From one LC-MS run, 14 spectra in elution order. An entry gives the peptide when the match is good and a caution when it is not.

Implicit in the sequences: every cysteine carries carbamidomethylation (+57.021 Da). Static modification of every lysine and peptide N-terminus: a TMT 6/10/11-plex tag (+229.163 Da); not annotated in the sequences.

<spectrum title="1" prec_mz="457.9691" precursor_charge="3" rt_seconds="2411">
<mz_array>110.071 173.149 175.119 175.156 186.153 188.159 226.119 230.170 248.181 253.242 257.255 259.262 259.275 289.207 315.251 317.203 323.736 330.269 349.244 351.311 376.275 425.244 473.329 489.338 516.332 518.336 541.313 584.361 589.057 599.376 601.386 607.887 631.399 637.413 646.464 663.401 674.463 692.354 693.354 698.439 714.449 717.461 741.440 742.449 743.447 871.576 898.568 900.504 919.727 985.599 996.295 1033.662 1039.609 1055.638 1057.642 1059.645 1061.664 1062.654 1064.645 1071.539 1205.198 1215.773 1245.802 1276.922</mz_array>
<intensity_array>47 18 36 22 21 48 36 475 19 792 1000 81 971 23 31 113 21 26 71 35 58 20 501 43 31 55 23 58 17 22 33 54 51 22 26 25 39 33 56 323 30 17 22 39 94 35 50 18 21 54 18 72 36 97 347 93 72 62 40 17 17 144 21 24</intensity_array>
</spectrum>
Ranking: unidentified
Neutral mass: 1370.885 Da

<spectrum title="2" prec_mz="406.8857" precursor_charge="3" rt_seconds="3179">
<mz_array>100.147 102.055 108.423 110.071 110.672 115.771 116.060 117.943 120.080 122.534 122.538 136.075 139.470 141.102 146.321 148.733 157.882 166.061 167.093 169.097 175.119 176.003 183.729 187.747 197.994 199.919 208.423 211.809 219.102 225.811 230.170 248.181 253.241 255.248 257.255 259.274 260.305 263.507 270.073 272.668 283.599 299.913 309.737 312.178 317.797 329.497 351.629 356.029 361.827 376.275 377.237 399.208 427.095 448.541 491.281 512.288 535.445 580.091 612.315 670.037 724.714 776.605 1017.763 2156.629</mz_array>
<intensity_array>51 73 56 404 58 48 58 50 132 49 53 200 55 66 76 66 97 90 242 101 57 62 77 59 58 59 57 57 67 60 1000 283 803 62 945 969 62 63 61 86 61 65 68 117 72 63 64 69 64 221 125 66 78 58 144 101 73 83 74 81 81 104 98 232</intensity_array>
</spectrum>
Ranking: unknown
Neutral mass: 1217.635 Da

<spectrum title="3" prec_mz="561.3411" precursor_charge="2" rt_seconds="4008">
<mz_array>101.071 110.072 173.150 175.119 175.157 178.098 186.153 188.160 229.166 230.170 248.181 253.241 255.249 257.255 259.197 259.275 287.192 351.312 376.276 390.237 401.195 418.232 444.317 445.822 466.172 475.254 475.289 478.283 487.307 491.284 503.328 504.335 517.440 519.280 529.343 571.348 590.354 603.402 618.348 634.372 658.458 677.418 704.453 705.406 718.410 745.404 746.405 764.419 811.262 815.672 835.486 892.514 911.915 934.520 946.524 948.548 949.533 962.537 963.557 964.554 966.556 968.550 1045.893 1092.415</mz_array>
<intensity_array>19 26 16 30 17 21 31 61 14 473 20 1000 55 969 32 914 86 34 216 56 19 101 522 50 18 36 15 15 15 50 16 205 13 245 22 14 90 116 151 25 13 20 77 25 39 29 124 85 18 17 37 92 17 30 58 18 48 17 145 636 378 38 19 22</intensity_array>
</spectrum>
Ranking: not identified
Neutral mass: 1120.668 Da

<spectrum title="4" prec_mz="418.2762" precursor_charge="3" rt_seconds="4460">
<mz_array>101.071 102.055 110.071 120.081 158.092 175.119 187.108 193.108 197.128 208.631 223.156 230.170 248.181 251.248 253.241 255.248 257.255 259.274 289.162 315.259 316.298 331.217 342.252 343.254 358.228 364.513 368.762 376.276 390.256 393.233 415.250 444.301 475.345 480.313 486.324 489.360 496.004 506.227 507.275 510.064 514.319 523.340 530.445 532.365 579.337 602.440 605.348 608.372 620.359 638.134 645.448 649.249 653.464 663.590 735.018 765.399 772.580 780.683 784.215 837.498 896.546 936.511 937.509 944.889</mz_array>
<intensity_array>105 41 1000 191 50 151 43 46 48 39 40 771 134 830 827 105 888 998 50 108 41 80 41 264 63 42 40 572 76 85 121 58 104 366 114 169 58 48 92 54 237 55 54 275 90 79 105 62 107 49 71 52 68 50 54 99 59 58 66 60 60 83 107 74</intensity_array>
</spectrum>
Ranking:
- LHQLGVK: 85%
Modifications: only the fixed ones | Share of listed intensity explained: 34% | Bond coverage: 6 of 6 | Taxon: Mytilus galloprovincialis | Neutral mass: 1251.807 Da | Order not fixed by the main ion series: none
Peak labels: y1 = 376.276 | y2 = 475.345 | y3 = 532.365 | y4 = 645.448 | b1 = 343.254 | b2 = 480.313 | b3 = 608.372 | a1 = 315.259 | Q immonium = 101.071 | H immonium = 110.071 | intact tag = 230.170

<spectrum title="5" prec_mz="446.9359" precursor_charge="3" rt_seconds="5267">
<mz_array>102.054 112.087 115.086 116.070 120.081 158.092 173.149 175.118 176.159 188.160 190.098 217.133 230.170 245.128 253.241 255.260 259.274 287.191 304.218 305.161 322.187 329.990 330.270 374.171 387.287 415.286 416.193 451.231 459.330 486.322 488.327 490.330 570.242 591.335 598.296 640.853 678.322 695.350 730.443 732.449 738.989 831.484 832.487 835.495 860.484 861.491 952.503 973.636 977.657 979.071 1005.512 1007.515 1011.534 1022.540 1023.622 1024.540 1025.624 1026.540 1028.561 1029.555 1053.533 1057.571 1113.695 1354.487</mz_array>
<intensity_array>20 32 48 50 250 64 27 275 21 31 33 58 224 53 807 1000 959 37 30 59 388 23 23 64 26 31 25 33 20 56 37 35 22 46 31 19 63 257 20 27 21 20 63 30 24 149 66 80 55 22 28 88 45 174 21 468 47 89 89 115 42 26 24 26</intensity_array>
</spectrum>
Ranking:
- GKPFEFR: 98%
Modifications: only the fixed ones | Share of listed intensity explained: 25% | Bond coverage: 6 of 6 | Taxon: Mytilus galloprovincialis | Neutral mass: 1337.786 Da | Order not fixed by the main ion series: none
Peak labels: y1 = 175.118 | y2 = 322.187 | y3 = 451.231 | y4 = 598.296 | y5 = 695.350 | b1 = 287.191 | y1-NH3 = 158.092 | y2-NH3 = 305.161 | y5-NH3 = 678.322 | int PFE = 374.171 | E immonium = 102.054 | R-NH3 immonium = 112.087 | F immonium = 120.081 | intact tag = 230.170

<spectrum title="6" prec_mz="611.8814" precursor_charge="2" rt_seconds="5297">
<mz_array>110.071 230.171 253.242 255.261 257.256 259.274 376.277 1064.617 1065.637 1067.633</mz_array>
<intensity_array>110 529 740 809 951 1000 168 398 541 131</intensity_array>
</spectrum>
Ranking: no confident match
Neutral mass: 1221.748 Da

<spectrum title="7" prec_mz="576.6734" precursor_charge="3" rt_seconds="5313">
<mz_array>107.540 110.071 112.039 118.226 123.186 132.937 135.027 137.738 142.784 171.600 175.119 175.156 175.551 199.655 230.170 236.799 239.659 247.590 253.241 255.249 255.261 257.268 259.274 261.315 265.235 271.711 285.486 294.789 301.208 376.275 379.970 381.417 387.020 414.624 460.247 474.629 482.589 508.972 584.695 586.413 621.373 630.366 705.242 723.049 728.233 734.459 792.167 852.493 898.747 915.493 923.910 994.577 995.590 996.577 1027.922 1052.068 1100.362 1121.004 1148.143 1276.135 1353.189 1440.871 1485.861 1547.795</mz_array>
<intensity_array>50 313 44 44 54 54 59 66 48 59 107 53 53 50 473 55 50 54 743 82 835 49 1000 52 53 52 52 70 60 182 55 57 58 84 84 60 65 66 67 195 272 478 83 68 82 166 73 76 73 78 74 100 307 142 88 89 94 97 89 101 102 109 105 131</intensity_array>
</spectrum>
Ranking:
- AVTEHNLLSASK: 70%
Neutral mass: 1726.998 Da
Peak labels: y1 = 376.275 | y4 = 621.373 | y5 = 734.459 | b1 = 301.208 | b4 = 630.366 | H immonium = 110.071 | intact tag = 230.170

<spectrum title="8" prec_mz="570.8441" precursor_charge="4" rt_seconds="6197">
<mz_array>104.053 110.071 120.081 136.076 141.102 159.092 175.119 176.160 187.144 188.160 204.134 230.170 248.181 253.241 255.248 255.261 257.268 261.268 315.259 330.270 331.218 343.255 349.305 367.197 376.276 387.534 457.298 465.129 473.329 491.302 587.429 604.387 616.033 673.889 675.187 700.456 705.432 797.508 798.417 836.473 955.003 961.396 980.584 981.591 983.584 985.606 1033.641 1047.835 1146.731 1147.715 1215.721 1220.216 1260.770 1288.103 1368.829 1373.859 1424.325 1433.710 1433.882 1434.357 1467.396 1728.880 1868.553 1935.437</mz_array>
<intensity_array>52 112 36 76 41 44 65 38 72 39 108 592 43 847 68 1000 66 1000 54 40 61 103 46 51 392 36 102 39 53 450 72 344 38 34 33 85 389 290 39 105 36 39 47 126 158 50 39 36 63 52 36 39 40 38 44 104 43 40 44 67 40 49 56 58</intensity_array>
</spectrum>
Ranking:
- KKWENAMTIDK: 98%
Modifications: only the fixed ones | Share of listed intensity explained: 30% | Bond coverage: 7 of 10 | Taxon: Mytilus galloprovincialis | Neutral mass: 2279.347 Da | Order not fixed by the main ion series: K2-N5
Peak labels: y1 = 376.276 | y2 = 491.302 | y3 = 604.387 | y4 = 705.432 | y5 = 836.473 | b1 = 587.429 | b5 = 1373.859 | M immonium = 104.053 | W immonium = 159.092 | intact tag = 230.170

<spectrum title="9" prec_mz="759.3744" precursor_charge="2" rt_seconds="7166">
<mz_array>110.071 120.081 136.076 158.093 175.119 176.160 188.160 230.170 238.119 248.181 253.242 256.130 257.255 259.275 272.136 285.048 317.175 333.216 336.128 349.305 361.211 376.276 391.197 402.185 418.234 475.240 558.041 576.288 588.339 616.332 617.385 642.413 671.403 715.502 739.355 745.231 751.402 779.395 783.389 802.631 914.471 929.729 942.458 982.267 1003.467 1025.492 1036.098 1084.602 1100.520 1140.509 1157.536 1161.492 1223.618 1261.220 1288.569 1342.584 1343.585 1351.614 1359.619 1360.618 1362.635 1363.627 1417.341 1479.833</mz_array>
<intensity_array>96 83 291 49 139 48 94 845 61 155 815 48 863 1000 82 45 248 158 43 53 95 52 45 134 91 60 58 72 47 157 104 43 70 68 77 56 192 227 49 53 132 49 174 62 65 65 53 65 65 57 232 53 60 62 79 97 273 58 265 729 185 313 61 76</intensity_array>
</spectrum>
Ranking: none found
Neutral mass: 1516.734 Da

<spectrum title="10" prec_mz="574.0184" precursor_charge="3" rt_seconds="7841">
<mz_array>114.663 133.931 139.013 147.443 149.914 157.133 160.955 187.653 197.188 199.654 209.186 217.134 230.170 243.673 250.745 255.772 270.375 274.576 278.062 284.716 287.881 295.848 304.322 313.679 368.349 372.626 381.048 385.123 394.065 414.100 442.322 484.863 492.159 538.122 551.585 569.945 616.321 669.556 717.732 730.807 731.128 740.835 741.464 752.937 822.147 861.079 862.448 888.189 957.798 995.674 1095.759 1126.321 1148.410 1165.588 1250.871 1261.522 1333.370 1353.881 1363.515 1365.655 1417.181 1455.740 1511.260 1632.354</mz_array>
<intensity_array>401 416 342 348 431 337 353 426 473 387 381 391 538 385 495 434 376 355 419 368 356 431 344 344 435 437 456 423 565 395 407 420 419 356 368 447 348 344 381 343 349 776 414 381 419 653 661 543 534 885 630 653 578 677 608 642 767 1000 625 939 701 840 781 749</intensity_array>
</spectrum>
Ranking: no confident match
Neutral mass: 1719.033 Da

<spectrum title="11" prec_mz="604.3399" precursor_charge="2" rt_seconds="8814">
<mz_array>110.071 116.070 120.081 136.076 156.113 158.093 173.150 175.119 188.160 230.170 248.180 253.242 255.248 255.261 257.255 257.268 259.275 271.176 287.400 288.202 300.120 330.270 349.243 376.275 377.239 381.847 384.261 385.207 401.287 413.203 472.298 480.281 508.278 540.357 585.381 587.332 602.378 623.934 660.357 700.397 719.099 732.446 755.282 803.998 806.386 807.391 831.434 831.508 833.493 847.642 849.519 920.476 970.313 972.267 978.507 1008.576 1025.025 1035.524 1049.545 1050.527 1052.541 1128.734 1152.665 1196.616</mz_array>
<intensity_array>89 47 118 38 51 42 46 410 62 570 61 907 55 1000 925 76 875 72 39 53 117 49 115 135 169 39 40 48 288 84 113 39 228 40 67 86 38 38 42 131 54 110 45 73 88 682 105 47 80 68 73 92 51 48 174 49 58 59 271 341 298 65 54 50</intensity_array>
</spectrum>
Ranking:
- FMPSDLIR: 75%
Neutral mass: 1206.665 Da
Peak labels: y1 = 175.119 | y2 = 288.202 | y3 = 401.287 | y6 = 700.397 | y7 = 831.434 | b1 = 377.239 | b2 = 508.278 | b5 = 807.391 | b6 = 920.476 | y1-NH3 = 158.093 | y2-NH3 = 271.176 | y3-NH3 = 384.261 | a1 = 349.243 | a2 = 480.281 | int PSD = 300.120 | int PSDL = 413.203 | F immonium = 120.081 | intact tag = 230.170

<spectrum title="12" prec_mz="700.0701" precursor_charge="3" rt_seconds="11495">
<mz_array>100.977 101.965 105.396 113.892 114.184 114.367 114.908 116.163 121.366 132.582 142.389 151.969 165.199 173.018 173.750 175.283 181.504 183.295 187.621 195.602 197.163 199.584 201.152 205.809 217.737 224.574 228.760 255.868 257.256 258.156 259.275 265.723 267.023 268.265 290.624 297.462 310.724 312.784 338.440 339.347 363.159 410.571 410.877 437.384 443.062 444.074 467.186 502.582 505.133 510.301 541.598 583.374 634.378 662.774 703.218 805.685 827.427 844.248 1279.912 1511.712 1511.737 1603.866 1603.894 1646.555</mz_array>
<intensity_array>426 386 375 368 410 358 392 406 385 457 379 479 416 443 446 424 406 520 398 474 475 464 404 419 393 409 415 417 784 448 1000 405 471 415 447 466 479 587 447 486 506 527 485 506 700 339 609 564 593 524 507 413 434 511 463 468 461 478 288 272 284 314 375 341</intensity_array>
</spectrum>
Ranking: no confident match
Neutral mass: 2097.188 Da

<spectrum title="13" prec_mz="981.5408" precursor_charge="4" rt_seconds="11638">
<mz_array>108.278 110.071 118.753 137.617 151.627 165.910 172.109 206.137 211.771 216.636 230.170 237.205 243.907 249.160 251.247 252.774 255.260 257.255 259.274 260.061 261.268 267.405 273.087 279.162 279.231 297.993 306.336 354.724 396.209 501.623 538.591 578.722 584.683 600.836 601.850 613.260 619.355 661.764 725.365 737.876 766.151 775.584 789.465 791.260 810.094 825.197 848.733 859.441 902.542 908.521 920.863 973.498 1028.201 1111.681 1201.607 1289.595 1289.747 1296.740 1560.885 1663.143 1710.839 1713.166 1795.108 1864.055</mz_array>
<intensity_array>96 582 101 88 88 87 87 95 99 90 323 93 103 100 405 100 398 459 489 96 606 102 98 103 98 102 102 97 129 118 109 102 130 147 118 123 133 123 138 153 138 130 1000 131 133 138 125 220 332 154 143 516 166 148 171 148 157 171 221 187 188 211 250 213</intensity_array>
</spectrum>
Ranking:
- QICVENPTCQEIKDVLIQSGLHIGIENK: 80%
Neutral mass: 3922.134 Da
Peak labels: y3 = 619.355 | y5 = 789.465 | y6 = 902.542 | y10 = 1296.740 | y16++ = 1111.681 | b5 = 859.441 | b6 = 973.498 | H immonium = 110.071 | intact tag = 230.170

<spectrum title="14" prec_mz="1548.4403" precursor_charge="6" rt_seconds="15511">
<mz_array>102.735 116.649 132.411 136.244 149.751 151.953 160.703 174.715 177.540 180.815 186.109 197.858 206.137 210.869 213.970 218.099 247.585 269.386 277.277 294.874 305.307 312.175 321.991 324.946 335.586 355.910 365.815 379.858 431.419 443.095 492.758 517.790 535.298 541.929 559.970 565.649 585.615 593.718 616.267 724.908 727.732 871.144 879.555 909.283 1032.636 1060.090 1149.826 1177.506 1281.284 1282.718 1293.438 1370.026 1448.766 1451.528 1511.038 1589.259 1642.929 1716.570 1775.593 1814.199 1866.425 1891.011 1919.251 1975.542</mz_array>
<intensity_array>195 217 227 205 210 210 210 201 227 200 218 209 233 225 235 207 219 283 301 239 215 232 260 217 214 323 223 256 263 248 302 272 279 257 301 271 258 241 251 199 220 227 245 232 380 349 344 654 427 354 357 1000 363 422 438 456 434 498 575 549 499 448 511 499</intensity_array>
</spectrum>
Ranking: not identified
Neutral mass: 9284.598 Da

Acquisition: Source species: Mytilus galloprovincialis. Sample details: run type: fraction series; material: gills; mixed conditions: control, solvent control (acetone) and TDCPP 10 µg/L at 7 and 28 days; extract: high pH reversed-phase peptide fraction; fraction: fraction 7. The digestion used trypsin. Acquisition was done on LTQ Orbitrap Elite.